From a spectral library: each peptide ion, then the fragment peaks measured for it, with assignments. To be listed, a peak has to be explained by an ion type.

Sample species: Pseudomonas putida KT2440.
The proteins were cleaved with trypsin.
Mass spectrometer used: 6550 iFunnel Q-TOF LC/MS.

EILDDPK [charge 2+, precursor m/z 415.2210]
70.066 9 P immonium
86.097 100 L/I immonium
147.114 7 y1
225.122 13 b2-H2O
229.120 5 int LD
243.134 14 b2
244.166 96 y2
294.153 24 y5 2+
338.209 17 b3-H2O
344.147 24 int LDD
359.189 18 y3
474.221 66 y4
587.303 47 y5
ID confidence: very likely, 90%

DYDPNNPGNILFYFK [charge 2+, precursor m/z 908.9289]
70.065 21 P immonium
86.097 20 L/I immonium
147.112 15 y1
212.102 21 int PN
251.101 31 a2
294.179 25 y2
311.137 11 int FY
326.143 15 int PNN
394.124 22 b3
457.240 34 y3
495.286 15 int PGNIL
604.313 19 y4
712.369 65 y12 2+
712.871 100 y12 2+ M+1
719.251 13 b6
769.885 37 y13 2+
1098.587 36 y9
1423.730 11 y12
ID confidence: near certain, 99%

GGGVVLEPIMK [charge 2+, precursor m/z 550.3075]
72.080 60 V immonium
86.095 11 L/I immonium
115.049 5 b2
129.102 30 y1-H2O
147.113 14 y1
157.098 5 int GV
172.071 10 b3
199.143 7 int VV
243.146 100 a4
256.166 8 int GVV
271.139 85 b4
278.152 5 y2
342.213 35 a5
352.195 4 b5-H2O
370.208 44 b5
415.248 4 y7 2+
483.295 19 b6
488.291 34 y4
612.338 4 b7
617.336 28 y5
730.418 51 y6
829.495 80 y7
ID confidence: near certain, 99%

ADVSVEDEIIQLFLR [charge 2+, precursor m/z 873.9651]
72.079 78 V immonium
86.096 100 L/I immonium
120.079 32 F immonium
158.091 25 y1-NH3
175.119 68 y1
288.201 44 y2
355.160 27 b4-H2O
373.171 65 b4
435.268 54 y3
472.236 22 b5
548.349 20 y4
676.415 32 y5
789.500 38 y6
1275.698 40 y10
ID confidence: near certain, 98%